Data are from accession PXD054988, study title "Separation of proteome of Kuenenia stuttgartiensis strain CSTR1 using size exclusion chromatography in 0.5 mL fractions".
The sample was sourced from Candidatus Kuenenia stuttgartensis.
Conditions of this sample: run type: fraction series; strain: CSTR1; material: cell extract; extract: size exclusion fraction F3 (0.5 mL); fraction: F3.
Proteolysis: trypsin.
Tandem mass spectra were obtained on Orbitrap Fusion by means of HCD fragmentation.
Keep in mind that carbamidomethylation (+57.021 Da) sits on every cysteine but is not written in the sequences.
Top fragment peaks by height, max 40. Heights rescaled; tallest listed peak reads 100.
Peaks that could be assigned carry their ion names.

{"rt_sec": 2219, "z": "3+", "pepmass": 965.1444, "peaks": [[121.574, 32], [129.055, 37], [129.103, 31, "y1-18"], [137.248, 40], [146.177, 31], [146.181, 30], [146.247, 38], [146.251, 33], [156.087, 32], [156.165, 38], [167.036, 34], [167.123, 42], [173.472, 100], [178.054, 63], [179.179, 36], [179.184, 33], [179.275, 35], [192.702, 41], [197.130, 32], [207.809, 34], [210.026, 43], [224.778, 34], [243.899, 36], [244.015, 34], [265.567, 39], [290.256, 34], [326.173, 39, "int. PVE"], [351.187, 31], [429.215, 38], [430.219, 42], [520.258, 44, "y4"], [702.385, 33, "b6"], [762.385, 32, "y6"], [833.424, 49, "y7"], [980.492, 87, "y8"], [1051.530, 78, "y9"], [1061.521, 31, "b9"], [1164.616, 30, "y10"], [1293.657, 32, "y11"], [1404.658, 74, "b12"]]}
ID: KAEPYIETEIDDPVEIAFAELMQNK
P(correct): 0.90
PTMs: none | Calculated mass: 2892.4103 Da | Precursor error: +0.4 ppm | Cleavages seen: 10 of 24 | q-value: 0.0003 | Taxon: Kuenenia stuttgartiensis | Neutral mass: 2892.411 Da | Order not fixed by the main ion series: K1-I6, E7-E9, I10-D12, P13-V14, E20-L21, M22-K25